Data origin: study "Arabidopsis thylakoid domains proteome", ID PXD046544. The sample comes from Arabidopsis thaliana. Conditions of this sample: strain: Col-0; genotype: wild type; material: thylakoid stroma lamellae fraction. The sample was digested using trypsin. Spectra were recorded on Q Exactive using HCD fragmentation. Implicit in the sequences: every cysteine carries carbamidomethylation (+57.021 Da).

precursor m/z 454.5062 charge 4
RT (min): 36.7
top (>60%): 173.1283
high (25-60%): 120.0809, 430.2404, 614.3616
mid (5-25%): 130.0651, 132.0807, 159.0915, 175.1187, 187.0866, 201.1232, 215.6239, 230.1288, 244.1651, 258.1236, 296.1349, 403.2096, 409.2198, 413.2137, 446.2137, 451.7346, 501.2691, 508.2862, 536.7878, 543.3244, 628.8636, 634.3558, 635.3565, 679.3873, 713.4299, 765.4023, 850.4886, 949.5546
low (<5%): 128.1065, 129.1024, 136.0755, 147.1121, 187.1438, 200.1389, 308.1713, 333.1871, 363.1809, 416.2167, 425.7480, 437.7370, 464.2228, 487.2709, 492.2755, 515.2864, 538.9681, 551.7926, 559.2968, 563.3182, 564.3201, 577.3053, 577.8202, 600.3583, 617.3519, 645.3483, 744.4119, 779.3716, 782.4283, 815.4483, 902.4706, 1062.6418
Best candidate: SLAWTGHLVHVAIPASR
Chance of being right: 99%
Modifications: none
Precursor error: +0.3 ppm
Explained intensity: 66%
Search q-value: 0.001
Stretches of unproven order: S1-L2, A15-S16
Annotated peaks:
- 159.0915: W immonium
- 173.1283: a2
- 175.1187: y1
- 201.1232: b2
- 215.6239: y4^2
- 230.1288: internal AW-CO
- 244.1651: a3
- 258.1236: internal AW
- 296.1349: internal TGH
- 308.1713: internal GHL
- 333.1871: y3
- 409.2198: internal TGHL
- 413.2137: y4-NH3
- 425.7480: y8^2
- 430.2404: y4
- 515.2864: y14^3
- 538.9681: y15^3
- 543.3244: y5
- 551.7926: b10^2
- 600.3583: y11^2
- 614.3616: y6
- 628.8636: y12^2
- 679.3873: y13^2
- 713.4299: y7
- 850.4886: y8
- 949.5546: y9
- 1062.6418: y10